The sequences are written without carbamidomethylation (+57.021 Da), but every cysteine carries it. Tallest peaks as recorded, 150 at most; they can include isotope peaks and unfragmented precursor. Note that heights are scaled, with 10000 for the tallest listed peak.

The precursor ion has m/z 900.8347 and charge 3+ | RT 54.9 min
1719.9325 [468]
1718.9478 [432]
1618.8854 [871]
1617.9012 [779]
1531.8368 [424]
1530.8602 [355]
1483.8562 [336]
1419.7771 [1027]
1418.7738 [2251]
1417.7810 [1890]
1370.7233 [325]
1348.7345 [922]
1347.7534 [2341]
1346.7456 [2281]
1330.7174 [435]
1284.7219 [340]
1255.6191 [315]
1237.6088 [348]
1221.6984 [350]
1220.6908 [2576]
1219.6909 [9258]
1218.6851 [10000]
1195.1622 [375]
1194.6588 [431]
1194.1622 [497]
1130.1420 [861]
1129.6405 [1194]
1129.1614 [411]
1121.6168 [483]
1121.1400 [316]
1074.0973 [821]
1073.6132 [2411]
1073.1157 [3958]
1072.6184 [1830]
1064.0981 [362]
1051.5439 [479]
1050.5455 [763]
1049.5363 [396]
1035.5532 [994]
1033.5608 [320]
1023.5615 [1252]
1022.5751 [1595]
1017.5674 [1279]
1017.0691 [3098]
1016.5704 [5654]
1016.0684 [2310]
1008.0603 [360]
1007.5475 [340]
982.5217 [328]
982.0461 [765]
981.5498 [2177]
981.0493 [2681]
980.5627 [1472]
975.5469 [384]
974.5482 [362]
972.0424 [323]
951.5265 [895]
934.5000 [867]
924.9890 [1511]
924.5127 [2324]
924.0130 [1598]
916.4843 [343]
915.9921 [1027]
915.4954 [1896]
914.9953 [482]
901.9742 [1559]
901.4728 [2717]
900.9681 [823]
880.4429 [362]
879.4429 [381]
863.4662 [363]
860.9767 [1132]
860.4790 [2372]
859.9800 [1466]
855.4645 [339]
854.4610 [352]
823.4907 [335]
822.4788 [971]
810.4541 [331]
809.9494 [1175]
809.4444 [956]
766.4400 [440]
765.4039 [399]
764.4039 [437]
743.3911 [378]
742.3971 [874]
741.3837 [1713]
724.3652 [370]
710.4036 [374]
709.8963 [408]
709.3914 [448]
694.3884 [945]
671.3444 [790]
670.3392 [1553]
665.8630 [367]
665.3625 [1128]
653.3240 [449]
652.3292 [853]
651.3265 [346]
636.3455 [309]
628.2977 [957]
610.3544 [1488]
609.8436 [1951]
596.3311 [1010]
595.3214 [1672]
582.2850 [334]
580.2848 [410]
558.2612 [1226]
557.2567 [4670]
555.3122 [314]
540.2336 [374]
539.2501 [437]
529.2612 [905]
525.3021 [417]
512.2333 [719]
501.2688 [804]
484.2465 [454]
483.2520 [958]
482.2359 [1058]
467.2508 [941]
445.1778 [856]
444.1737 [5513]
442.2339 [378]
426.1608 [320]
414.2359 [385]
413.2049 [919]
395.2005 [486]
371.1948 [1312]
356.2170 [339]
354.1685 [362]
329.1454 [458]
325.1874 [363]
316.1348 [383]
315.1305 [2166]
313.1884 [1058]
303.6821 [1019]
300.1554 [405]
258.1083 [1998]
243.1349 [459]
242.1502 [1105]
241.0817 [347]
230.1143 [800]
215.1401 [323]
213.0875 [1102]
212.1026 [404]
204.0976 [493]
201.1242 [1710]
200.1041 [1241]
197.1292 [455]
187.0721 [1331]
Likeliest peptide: unidentified

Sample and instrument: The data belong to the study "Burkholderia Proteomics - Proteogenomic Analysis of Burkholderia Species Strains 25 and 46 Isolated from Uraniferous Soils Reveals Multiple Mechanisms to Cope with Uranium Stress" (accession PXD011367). The sample is from Burkholderia sp. H5.7(2011). Experimental condition: strain: SRS-46; genome: SAMN08567954; material: cells; treatment: untreated (no uranium); dose: 0 µM uranium; time: 1 day; medium: 4 M medium with 0.04% yeast extract. The proteins underwent trypsin digestion. Instrument: Q Exactive.